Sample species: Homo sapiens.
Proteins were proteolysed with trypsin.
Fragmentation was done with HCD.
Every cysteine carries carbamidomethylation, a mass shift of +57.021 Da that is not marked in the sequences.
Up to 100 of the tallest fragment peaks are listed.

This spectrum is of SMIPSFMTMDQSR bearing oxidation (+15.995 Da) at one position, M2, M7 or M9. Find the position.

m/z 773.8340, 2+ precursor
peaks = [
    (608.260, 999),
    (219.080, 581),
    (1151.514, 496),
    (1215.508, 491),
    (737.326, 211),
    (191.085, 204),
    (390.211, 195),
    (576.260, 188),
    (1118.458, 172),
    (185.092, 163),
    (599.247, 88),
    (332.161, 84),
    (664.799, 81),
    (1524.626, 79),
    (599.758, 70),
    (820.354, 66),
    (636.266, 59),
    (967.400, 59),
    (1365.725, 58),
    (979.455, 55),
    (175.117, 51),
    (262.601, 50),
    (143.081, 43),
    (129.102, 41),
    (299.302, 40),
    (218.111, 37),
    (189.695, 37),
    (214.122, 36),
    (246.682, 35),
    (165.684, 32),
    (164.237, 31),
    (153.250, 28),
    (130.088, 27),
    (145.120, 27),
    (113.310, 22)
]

The site turns out to be M7: SMIPSFM[Oxidation]TMDQSR. The evidence from y(5) at 636.266 and y(6) at 737.326 fits M7 and not M9. b(2) at 219.080, y(10)^2 at 608.260 and y(10) at 1215.508 can be explained by M7 but not by M2.

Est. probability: 90%
Assigned peaks: [(175.117, "y(1)"), (390.211, "y(3)"), (636.266, "y(5)"), (737.326, "y(6)"), (1118.458, "y(9)"), (1215.508, "y(10)"), (608.260, "y(10)^2"), (664.799, "y(11)^2"), (219.080, "b(2)"), (332.161, "b(3)"), (820.354, "y(7)-CH4SO"), (1151.514, "y(10)-CH4SO"), (576.260, "y(10)-CH4SO^2"), (599.247, "y(10)-H2O^2"), (599.758, "y(10)-NH3^2"), (191.085, "a(2)"), (185.092, "internal PS")]